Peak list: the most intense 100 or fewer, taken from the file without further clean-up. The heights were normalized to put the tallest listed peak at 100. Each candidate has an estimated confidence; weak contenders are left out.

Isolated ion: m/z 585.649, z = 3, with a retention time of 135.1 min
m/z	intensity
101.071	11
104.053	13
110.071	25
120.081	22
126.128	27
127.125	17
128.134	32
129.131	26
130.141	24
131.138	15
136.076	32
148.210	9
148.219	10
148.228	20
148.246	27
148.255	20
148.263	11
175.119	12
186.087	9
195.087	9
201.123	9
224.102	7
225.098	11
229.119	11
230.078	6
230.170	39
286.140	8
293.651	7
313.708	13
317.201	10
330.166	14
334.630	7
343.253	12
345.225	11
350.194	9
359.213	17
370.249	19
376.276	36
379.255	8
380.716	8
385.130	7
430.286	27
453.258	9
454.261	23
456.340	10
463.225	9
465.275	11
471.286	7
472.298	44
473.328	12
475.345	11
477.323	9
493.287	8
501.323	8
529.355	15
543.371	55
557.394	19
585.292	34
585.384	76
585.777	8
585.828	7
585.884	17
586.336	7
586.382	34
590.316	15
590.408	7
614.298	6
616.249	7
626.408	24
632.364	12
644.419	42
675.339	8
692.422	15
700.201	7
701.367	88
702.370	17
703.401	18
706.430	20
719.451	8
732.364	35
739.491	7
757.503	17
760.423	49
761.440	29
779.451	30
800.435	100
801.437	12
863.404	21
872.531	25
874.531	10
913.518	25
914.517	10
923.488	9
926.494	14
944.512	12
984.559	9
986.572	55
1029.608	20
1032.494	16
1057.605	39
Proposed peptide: [+229.1629]-ISVYSIMGGSADGLR, firm
Mods: a TMT 6/10/11-plex tag on the N-terminus; Formula: C73[13C]4H128N19[15N]O24S; Theoretical neutral mass: 1753.9236 Da; Matched intensity: 23%; Cleavages seen: 10 of 14; From protein: Protein transport protein Sec31A (SEC31A, A0ABI7YAX8); Protein's organism: Felis catus; Precursor neutral mass: 1753.925 Da; Order taken from the database: G9-D12, G13-L14
Annotated peaks:
104.053,imm M
126.128,tag reporter
127.125,tag reporter
128.134,tag reporter
129.131,tag reporter
130.141,tag reporter
131.138,tag reporter
136.076,imm Y
175.119,y1
230.170,tag ion
343.253,b1
345.225,y3
430.286,b2
529.355,b3
675.339,y7
692.422,b4
732.364,y8
761.440,b5-H2O
779.451,b5
863.404,y9
874.531,b6-H2O

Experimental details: This one is from Felis catus. Recorded for this sample: material: kidney medulla. Digestion: trypsin. Acquired on Orbitrap Fusion Lumos.